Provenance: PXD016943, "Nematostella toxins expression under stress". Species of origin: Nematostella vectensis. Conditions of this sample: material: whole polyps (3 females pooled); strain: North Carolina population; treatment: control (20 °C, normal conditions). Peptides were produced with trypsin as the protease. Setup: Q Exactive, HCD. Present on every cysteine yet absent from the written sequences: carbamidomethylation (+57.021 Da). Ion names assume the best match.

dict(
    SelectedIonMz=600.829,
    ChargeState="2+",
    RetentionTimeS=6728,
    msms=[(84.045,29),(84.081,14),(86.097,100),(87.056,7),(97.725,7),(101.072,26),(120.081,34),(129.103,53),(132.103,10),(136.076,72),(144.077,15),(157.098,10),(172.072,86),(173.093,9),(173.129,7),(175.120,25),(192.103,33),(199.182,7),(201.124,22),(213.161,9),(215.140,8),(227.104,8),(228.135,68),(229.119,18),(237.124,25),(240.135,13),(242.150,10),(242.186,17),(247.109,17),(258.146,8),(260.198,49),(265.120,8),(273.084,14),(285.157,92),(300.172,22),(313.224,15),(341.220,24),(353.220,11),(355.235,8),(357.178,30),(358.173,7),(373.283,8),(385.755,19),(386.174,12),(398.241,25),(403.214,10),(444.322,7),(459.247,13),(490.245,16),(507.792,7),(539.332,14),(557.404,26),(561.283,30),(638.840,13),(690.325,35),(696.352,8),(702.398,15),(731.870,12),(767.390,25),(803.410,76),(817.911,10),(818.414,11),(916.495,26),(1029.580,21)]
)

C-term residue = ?
Arginine, symbol R.

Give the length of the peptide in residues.
It contains 10 residues.

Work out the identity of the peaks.
175.120 y1 +R | 403.214 y3 +PM | 490.245 y4 +S | 561.283 y5 +A | 690.325 y6 +E | 803.410 y7 +I | 916.495 y8 +I | 1029.580 y9 +L | 172.072 b1 +(carb)-Q | 285.157 b2 +L | 398.241 b3 +I | 144.077 a1 | 84.045 imm. E-H2O | 86.097 imm. L/I | 101.072 imm. Q

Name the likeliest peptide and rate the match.
(carb)-QLIIEASPMR
Posterior probability: 0.90